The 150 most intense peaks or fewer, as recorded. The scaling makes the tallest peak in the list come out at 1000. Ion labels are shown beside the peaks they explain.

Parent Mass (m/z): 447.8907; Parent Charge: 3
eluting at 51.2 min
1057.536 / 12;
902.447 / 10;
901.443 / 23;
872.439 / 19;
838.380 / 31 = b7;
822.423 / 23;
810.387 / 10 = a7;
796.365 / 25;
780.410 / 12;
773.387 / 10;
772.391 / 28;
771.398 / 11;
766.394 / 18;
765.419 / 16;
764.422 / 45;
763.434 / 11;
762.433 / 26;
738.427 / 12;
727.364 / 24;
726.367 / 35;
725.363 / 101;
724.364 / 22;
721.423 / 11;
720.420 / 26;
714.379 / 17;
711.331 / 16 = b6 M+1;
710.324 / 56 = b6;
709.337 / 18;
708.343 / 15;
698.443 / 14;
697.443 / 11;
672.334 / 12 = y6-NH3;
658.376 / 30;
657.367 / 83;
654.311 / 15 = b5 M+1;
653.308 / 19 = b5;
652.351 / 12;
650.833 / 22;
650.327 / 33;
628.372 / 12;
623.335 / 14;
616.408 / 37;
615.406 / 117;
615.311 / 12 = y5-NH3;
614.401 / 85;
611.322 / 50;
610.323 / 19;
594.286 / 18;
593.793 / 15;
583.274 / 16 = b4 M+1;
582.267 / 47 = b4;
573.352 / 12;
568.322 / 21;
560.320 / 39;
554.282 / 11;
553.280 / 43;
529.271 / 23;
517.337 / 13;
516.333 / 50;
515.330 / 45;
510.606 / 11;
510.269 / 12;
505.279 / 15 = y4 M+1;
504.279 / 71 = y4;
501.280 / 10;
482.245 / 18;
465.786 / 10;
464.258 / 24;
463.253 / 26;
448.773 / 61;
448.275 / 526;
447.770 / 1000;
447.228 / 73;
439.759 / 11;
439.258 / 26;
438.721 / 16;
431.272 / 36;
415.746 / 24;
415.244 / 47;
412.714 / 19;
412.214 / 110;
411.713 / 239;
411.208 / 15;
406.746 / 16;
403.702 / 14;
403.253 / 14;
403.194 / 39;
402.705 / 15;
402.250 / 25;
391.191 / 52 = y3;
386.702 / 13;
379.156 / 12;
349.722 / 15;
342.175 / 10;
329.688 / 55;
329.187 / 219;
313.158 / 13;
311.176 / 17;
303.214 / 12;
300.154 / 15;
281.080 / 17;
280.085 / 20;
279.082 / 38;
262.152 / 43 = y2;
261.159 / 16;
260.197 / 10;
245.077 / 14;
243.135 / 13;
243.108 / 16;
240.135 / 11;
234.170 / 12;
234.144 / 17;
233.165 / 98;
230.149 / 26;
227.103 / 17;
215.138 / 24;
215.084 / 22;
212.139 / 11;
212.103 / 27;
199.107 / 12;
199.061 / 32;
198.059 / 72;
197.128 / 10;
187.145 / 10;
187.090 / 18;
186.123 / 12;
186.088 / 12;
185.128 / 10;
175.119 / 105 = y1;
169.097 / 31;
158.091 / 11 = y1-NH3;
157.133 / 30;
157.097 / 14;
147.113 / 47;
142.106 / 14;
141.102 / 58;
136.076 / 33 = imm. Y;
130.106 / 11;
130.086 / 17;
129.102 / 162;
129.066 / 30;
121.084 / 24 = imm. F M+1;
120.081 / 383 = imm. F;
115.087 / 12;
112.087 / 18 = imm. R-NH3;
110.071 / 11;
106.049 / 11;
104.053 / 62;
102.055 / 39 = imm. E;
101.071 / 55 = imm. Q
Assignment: YRFDAGQLESR
Posterior probability: 99%
Modified residues: none
Precursor mass error: +2.2 ppm
Cleavages seen: 7 of 10
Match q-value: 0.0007
Source protein: Shikimate kinase (aroK, A0A139KTY3)
Protein positions: 149-159
Order taken from the database: Y1-D4
Likely co-fragmented peptide: GANVAGFMK, charge 2, m/z 447.73; its peaks: b2 129.066, y1 147.113, b3 243.108, b4 342.175, y4 482.245, y5 553.280, y6 652.351, y7 766.394

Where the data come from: The enzyme used for digestion was trypsin. Acquisition details: instrument Orbitrap Exploris 480, fragmentation HCD.